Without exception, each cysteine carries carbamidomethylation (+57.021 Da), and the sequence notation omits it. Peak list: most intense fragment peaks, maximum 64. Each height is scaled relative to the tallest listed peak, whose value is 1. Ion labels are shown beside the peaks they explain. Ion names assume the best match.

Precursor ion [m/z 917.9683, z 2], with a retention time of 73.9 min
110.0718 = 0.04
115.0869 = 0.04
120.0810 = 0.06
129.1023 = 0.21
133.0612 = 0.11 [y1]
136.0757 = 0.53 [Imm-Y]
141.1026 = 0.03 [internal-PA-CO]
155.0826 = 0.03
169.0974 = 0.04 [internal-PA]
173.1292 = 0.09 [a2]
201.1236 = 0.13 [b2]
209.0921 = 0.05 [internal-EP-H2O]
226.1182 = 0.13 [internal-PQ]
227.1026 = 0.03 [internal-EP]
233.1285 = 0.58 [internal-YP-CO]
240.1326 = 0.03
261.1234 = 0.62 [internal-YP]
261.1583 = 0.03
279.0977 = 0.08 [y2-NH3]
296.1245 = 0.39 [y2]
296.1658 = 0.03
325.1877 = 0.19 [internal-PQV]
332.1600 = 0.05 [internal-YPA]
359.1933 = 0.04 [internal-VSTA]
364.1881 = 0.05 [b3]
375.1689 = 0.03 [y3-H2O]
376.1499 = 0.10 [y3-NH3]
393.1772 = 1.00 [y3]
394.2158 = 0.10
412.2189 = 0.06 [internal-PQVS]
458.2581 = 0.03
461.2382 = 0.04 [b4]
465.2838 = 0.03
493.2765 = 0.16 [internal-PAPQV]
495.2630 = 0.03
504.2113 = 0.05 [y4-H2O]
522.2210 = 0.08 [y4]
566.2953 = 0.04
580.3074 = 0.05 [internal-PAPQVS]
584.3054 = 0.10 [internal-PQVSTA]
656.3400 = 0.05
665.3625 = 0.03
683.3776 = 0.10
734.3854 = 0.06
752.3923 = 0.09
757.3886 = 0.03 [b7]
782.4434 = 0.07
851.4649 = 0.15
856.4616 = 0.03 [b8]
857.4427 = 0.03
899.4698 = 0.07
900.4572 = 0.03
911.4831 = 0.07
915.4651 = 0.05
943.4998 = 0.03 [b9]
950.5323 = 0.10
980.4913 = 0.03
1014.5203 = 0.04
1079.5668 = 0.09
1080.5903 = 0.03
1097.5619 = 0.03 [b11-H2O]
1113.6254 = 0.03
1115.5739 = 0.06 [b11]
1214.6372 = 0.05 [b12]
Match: SIYPAPQVSTAVVEPYN [99%]
Chemical formula: C84H127N19O27 | Calculated mass: 1833.9149 Da | Mass error: +3.9 ppm | Bond coverage: 12 of 16 | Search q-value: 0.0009 | Neutral mass: 1833.922 Da | Order not fixed by the main ion series: S1-I2, A5-Q7, T10-A11

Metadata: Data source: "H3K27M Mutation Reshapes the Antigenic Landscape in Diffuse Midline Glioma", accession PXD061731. The sample was obtained from Homo sapiens. The study asks how the H3K27M histone mutation shapes HLA class I peptide presentation in paediatric diffuse midline glioma. Patient-derived H3K27M-mutant cell lines and isogenic lines with the mutant allele knocked out were profiled by immunopeptidomics, basal and after IFN-gamma stimulation. This subset holds the untreated BT245 parental and knockout samples, each as two acetonitrile fraction pools. Experimental condition: strain: BT245; material: cells; genotype: H3K27M knockout (mutant H3F3A allele disrupted); health: diffuse midline glioma, H3K27-altered; treatment: untreated; medium: tumour stem medium; extract: HLA class I immunoprecipitation (W6/32). The spectra come from peptides that were not subjected to protease digestion. Mass spectrometer: Orbitrap Exploris 480. Fragmentation method: HCD.